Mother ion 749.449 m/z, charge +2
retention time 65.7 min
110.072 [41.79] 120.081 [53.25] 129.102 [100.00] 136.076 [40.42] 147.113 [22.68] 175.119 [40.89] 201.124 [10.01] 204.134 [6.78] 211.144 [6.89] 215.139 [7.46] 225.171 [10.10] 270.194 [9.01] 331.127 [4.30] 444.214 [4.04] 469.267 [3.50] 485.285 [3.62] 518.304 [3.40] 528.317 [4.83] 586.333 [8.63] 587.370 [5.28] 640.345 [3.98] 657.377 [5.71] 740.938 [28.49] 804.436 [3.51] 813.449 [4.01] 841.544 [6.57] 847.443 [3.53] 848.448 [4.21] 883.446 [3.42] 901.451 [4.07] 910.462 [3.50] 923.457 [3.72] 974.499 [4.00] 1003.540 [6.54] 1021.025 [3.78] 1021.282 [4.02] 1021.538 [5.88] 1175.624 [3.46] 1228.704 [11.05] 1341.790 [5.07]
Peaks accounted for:
175.119 → y1
804.436 → y7
1228.704 → y11
1341.790 → y12
270.194 → b2
640.345 → y6-NH3
740.938 → precursor-NH3^2
120.081 → Imm-F
Candidate: RLPLTLFPSANLR
Estimated confidence: 0.90
Molecular formula: C69H116N20O17 | Explained intensity: 31% | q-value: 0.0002 | Protein match: Four and a half LIM domains protein 1 (Fhl1, A2AEY2) | Organism: Mus musculus | Measured neutral mass: 1496.883 Da

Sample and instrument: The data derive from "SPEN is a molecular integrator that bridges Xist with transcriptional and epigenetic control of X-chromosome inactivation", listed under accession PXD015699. organism=Mus musculus. Sample details: material: nuclear extract; extract: GFP-trap immunoprecipitate. enzyme=trypsin. Mass spectrometer Q Exactive HF-X, fragmentation HCD.